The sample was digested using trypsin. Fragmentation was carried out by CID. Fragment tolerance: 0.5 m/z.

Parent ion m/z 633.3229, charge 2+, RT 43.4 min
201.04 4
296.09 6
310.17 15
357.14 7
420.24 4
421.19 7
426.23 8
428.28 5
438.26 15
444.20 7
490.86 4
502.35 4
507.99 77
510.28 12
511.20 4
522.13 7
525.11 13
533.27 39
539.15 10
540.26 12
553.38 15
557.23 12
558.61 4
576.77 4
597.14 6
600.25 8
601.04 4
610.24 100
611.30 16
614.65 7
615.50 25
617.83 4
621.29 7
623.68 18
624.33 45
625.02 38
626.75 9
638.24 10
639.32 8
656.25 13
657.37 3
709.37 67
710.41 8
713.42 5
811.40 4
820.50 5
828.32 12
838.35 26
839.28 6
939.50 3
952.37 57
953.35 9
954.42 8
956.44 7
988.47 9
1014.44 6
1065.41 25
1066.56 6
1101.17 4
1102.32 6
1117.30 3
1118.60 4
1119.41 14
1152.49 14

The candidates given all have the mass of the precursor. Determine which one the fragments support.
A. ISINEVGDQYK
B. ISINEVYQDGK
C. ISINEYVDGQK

A, peptide ISINEVGDQYK.

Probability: 99%
Fragment ions: y2 (310.17), y3 (438.26), y4 (553.38), y5 (610.24), y6 (709.37), y7 (838.35), y8 (952.37), y9 (1065.41), y9++ (533.27), y10 (1152.49), y10++ (576.77), b2 (201.04), b4 (428.28), b5 (557.23), b6 (656.25), b7 (713.42), b8 (828.32), b9 (956.44), b10 (1119.41), y3-NH3 (421.19), b3-H2O (296.09), b5-H2O (539.15), b5-NH3 (540.26), b6-H2O (638.24), b8-NH3 (811.40), b9-NH3 (939.50), precursor-H2O++ (624.33), y5 isotope (611.30), b6 isotope (657.37), y6 isotope (710.41), y7 isotope (839.28), y8 isotope (953.35), y9 isotope (1066.56)